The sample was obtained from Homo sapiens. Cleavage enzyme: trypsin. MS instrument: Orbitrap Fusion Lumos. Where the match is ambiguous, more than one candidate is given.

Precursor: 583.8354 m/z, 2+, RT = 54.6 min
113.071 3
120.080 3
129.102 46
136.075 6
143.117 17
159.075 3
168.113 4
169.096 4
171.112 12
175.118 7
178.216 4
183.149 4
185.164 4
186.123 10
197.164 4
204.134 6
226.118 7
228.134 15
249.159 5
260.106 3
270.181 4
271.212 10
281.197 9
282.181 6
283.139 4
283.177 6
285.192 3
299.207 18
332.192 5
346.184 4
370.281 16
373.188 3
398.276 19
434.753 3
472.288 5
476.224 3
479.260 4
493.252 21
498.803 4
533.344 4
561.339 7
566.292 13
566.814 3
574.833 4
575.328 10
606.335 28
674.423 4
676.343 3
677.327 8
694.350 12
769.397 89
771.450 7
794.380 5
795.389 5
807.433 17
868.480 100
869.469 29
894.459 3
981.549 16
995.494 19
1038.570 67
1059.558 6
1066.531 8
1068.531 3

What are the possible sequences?
#1 KGIVYIFNGR: almost certain, 99%

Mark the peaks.
175.118 y1
346.184 y3
493.252 y4
606.335 y5
769.397 y6
981.549 y8
1038.570 y9
186.123 b2
299.207 b3
398.276 b4
561.339 b5
674.423 b6
476.224 y4-NH3
168.113 b2-H2O
169.096 b2-NH3
281.197 b3-H2O
282.181 b3-NH3
271.212 a3
370.281 a4
533.344 a5
574.833 precursor-H2O^2+
575.328 precursor-NH3^2+
270.181 internal GIV
120.080 imm. F
136.075 imm. Y
Probably mixed in: VAGMLQSFQGK, charge 2, m/z 583.30; its peaks: b2 171.112, y2 204.134, b3 228.134, y3 332.192, y4 479.260, y5 566.292, y6 694.350, y7 807.433, y9 995.494, y10 1066.531